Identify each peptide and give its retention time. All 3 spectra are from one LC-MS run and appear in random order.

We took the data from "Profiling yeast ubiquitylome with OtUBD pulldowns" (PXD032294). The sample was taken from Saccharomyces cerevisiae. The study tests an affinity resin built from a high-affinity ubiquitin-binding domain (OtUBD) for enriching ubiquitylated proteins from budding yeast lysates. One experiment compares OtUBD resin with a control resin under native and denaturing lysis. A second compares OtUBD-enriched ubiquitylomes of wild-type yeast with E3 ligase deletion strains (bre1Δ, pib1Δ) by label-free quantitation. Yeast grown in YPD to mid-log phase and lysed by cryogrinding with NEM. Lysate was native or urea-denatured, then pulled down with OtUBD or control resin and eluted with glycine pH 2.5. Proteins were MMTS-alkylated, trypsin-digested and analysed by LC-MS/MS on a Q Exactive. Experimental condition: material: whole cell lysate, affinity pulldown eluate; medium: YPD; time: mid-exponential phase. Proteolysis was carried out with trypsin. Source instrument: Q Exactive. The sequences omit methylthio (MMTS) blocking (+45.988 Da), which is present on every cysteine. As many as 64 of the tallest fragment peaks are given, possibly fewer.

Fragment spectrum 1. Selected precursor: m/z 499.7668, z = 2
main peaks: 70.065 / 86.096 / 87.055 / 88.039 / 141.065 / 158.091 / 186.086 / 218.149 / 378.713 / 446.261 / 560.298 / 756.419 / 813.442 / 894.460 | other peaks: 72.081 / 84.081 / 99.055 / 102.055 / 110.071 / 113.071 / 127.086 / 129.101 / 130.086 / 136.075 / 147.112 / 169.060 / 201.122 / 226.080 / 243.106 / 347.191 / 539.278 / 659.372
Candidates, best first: {"NAGPVNVEAK": "high"}
What each peak is: Imm-P (70.065); Imm-V (72.081); Imm-K-NH3 (84.081); a1 (87.055); Imm-E (102.055); y1-H2O (129.101); y1-NH3 (130.086); y1 (147.112); a2 (158.091); b2-NH3 (169.060); b2 (186.086); y2-NH3 (201.122); y2 (218.149); b3-NH3 (226.080); b3 (243.106); y3 (347.191); y7++ (378.713); y4 (446.261); internal PVNVE (539.278); y5 (560.298); y6 (659.372); y7 (756.419); y8 (813.442)
Recorded at 39.1 min

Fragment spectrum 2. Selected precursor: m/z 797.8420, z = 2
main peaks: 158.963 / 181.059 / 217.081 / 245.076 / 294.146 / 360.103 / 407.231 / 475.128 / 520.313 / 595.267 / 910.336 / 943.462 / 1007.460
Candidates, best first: {"DEDDLDENELLM(+15.99)K": "high"}
What each peak is: a2 (217.081); b2 (245.076); y2 (294.146); b3 (360.103); y3 (407.231); b4 (475.128); y4 (520.313); y8-CH4SO (943.462); y8 (1007.460)
Recorded at 88.8 min

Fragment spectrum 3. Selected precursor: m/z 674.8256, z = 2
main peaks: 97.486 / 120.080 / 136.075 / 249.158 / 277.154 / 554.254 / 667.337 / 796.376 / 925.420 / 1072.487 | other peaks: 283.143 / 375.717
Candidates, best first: {"LYFEELSYER": "high"}
What each peak is: Imm-F (120.080); Imm-Y (136.075); a2 (249.158); b2 (277.154); y4 (554.254); y5 (667.337); y6 (796.376); y7 (925.420); y8 (1072.487)
Recorded at 112.9 min